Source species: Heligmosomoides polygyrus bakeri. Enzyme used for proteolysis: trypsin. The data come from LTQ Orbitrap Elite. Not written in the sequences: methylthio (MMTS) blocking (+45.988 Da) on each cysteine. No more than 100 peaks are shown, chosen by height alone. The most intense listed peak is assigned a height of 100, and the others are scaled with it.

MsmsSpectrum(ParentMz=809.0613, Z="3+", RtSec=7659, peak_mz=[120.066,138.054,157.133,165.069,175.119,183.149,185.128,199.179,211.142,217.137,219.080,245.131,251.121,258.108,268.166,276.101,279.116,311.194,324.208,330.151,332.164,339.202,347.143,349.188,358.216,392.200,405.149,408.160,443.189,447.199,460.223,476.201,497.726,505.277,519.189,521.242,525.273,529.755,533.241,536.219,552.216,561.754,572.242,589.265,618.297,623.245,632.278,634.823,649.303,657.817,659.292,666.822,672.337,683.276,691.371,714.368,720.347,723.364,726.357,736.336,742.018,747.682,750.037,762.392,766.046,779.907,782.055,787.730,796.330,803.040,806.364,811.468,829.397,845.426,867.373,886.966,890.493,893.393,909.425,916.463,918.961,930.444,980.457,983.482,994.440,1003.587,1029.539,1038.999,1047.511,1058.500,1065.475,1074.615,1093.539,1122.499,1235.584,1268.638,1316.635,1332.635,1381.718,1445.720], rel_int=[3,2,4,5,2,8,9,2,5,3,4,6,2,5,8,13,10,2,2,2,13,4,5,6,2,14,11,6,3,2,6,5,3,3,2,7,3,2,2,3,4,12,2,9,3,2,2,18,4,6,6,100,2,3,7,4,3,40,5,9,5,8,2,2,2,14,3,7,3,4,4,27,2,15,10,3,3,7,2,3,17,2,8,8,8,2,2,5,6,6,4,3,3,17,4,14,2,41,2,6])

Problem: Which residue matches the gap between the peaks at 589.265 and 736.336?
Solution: Here the gap is 147.071, a match for phenylalanine (F) with its residue mass of 147.068.

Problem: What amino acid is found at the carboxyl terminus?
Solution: Arginine (R).

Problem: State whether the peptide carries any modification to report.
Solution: Yes, record oxidation on M3 and oxidation on M20.

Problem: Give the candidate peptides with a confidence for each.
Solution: LAM[Oxidation]QEFMILPIGATSFHEAM[Oxidation]R
Confidence in the match: almost certain, 99%
Competing matches: n/a

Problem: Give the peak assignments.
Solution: 157.13 a2; 175.12 y1; 185.13 b2; 217.14 internal-MI-CO; 219.08 internal-AM[Oxidation]; 245.13 internal-MI; 251.12 internal-FM-CO; 258.11 internal-QE; 268.17 b3-CH4SO; 276.10 internal-M[Oxidation]Q; 279.12 internal-FM; 330.15 y5^2+; 332.16 b3; 339.20 internal-PIGA; 358.22 internal-MIL; 392.20 internal-FMI; 408.16 internal-EFM; 447.20 y7^2+; 460.22 b4; 497.73 y8^2+; 521.24 internal-EFMI; 529.76 y10-CH4SO^2+; 533.24 y9^2+; 536.22 internal-QEFM; 552.22 internal-M[Oxidation]QEF; 561.75 y10^2+; 572.24 b5-NH3; 589.27 b5; 618.30 y11^2+; 634.82 y12-CH4SO^2+; 657.82 y12-H2O^2+; 659.29 y5; 666.82 y12^2+; 672.34 b6-CH4SO; 723.36 y13^2+; 736.34 b6; 779.91 y14^2+; 787.73 precursor-CH4SO^3+; 806.36 y6; 829.40 y7-CH4SO; 845.43 y15^2+; 867.37 b7; 886.97 y16-CH4SO^2+; 893.39 y7; 916.46 b8-CH4SO; 918.96 y16^2+; 930.44 y8-CH4SO; 980.46 b8; 983.48 y17^2+; 994.44 y8; 1029.54 b9-CH4SO; 1039.00 y18-NH3^2+; 1047.51 y18^2+; 1058.50 y10-CH4SO; 1065.48 y9; 1093.54 b9; 1122.50 y10; 1235.58 y11; 1268.64 y12-CH4SO; 1332.64 y12; 1381.72 y13-CH4SO; 1445.72 y13